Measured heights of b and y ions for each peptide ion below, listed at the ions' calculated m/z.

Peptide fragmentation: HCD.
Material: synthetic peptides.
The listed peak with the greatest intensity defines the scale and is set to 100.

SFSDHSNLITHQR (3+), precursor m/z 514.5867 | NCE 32
175.12	11	y1
220.62	10	y3^2
235.11	13	b2
271.15	12	y4^2
303.18	13	y2
327.69	3	y5^2
384.23	1	y6^2
388.15	2	b7^2
440.24	28	y3
444.70	2	b8^2
484.77	4	y8^2
541.28	100	y4
551.76	1	b10^2
553.30	23	y9^2
574.23	4	b5
610.81	7	y10^2
654.33	42	y11^2
661.26	3	b6
727.86	5	y12^2
775.30	19	b7
881.50	9	y7
888.38	26	b8
968.53	15	y8
1001.47	2	b9
1102.52	1	b10
1105.59	1	y9

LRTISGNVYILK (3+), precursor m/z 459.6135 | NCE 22
147.11	21	y1
186.12	3	b3^2
187.14	4	y3^2
242.67	1	b4^2
260.20	23	y2
268.68	11	y4^2
270.19	3	b2
286.18	12	b5^2
314.69	5	b6^2
318.21	8	y5^2
371.24	7	b3
371.71	15	b7^2
373.28	37	y3
375.23	4	y6^2
403.74	3	y7^2
421.25	14	b8^2
447.26	5	y8^2
484.32	30	b4
502.78	3	b9^2
536.34	100	y4
559.32	2	b10^2
571.36	18	b5
628.38	21	b6
632.37	2	y11^2
635.41	30	y5
742.42	67	b7
749.46	13	y6
806.48	15	y7
841.49	12	b8
893.51	11	y8
1004.55	3	b9
1117.64	2	b10

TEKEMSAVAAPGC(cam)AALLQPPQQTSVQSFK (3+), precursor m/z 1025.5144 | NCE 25
147.11	2	y1
294.18	4	y2
488.24	4	b4
509.27	5	y4
575.30	12	y10^2
619.28	4	b5
623.82	83	y11^2
695.37	6	y6
737.84	4	b15^2
777.34	4	b7
794.38	6	b16^2
796.42	6	y7
876.41	9	b8
924.48	4	y8
947.45	11	b9
1018.49	24	b10
1029.03	6	y19^2
1052.54	4	y9
1149.59	10	y10
1149.60	10	y22^2
1246.64	100	y11
1358.68	11	y26^2
1374.70	9	y12
1474.67	4	b15
1487.79	4	y13
1587.75	4	b16
1600.87	5	y14
1828.89	4	b18

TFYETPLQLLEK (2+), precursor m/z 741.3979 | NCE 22
147.11	8	y1
249.12	83	b2
276.16	18	y2
389.24	14	y3
412.19	31	b3
471.29	4	y8^2
502.32	11	y4
541.23	27	b4
617.34	59	y10^2
630.38	7	y5
642.28	25	b5
690.87	5	y11^2
743.47	3	y6
840.52	98	y7
852.41	2	b7
941.57	70	y8
980.47	4	b8
1070.61	52	y9
1093.56	7	b9
1206.64	7	b10
1233.67	100	y10
1335.68	3	b11

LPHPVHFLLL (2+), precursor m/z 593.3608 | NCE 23
132.10	5	y1
211.14	5	b2
245.19	24	y2
348.20	11	b3
358.27	2	y3
414.73	18	b7^2
471.27	65	b8^2
488.29	100	y8^2
505.34	2	y4
527.81	96	b9^2
536.82	13	y9^2
544.32	2	b5
642.40	3	y5
681.38	7	b6
828.45	10	b7
838.52	13	y7
941.54	26	b8
975.58	7	y8
1054.62	5	b9

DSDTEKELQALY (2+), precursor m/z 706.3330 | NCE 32
182.08	100	y1
203.07	22	b2
295.17	63	y2
318.09	9	b3
419.14	21	b4
459.71	17	b8^2
523.74	36	b9^2
548.18	16	b5
559.25	30	b10^2
676.28	12	b6
805.32	71	b7
864.48	8	y7
918.41	68	b8
1046.46	41	b9
1117.50	85	b10
1230.58	7	b11

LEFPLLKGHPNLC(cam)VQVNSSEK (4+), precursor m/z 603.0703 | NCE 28
147.11	27	y1
243.13	66	b2
363.19	10	y3
390.20	14	b3
396.20	13	y7^2
450.22	27	y4
453.93	9	b12^3
507.27	25	b13^3
564.26	100	y5
603.98	63	y16^3
663.33	98	y6
674.03	17	y18^3
680.39	25	b12^2
687.84	10	y12^2
712.04	15	b19^3
723.05	55	y19^3
760.41	93	b13^2
766.06	21	y20^3
791.39	39	y7
809.94	58	b14^2
873.97	36	b15^2

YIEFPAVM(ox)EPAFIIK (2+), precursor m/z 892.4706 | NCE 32
147.11	20	y1
260.20	18	y2
277.15	100	b2
406.20	81	b3
553.27	11	b4
616.34	40	y11^2
688.44	50	y6
689.88	12	y12^2
817.48	14	y7
964.52	30	y8
1063.59	13	y9
1134.62	13	y10
1231.68	61	y11
1378.74	10	y12

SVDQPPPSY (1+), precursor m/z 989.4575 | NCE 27
187.11	2	b2
269.11	1	y2
302.13	1	b3
366.17	5	y3
430.19	3	b4
463.22	20	y4
527.25	5	b5
560.27	100	y5
624.30	3	b6
688.33	1	y6
721.35	1	b7
803.36	1	y7
808.38	1	b8